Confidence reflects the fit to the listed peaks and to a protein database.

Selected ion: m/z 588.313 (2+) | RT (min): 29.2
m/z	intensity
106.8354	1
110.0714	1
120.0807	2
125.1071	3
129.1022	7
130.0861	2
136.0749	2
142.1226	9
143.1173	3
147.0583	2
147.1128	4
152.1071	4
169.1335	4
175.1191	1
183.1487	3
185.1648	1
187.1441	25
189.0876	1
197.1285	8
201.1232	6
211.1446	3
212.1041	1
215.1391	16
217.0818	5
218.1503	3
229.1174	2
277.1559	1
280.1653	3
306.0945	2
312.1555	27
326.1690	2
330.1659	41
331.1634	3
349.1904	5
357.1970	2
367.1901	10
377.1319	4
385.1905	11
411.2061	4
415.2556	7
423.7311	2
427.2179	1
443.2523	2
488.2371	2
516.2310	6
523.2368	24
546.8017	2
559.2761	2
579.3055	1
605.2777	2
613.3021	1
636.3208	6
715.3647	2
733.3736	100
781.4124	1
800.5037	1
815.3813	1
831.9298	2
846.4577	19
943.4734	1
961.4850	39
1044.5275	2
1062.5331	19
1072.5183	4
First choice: LTDLPIC[Propionamide]MAK
Probability correct: 90%
Runners-up: nothing close
Molecular formula: C51H90N12O15S2
Matched intensity: 86%
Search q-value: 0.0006
Protein: Formate--tetrahydrofolate ligase (fhs, B2UN63)
Residues: 481-490
Taxon: Akkermansia muciniphila
Measured neutral mass: 1174.611 Da
Order not fixed by the main ion series: none
Fragment matches: y1-H2O = 129.1022, y1-NH3 = 130.0861, y1 = 147.1128, LP-CO internal = 183.1487, a2 = 187.1441, TD-CO internal = 189.0876, b2-H2O = 197.1285, y2-NH3 = 201.1232, LP internal = 211.1446, b2 = 215.1391, TD internal = 217.0818, y2 = 218.1503, DL internal = 229.1174, C[Propionamide]M internal = 306.0945, b3-H2O = 312.1555, DLP internal = 326.1690, b3 = 330.1659, y3 = 349.1904, y6(2+) = 367.1901, C[Propionamide]MA internal = 377.1319, PIC[Propionamide] internal = 385.1905, a4 = 415.2556, y7(2+) = 423.7311, TDLP internal = 427.2179, b4 = 443.2523, PIC[Propionamide]M internal = 516.2310, y4 = 523.2368, precursor-H2O(2+) = 579.3055, y5 = 636.3208, y6 = 733.3736, y7 = 846.4577, y8-H2O = 943.4734, y8 = 961.4850, y9-H2O = 1044.5275, y9 = 1062.5331

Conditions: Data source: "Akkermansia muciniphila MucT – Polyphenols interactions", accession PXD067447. Sample species: Akkermansia muciniphila ATCC BAA-835. Sample conditions: strain: MucT (ATCC BAA-835); material: cells; medium: basal medium; treatment: vehicle control; time: 12 h. Proteolysis was carried out with trypsin. Fragmentation: HCD; instrument: Orbitrap Exploris 480.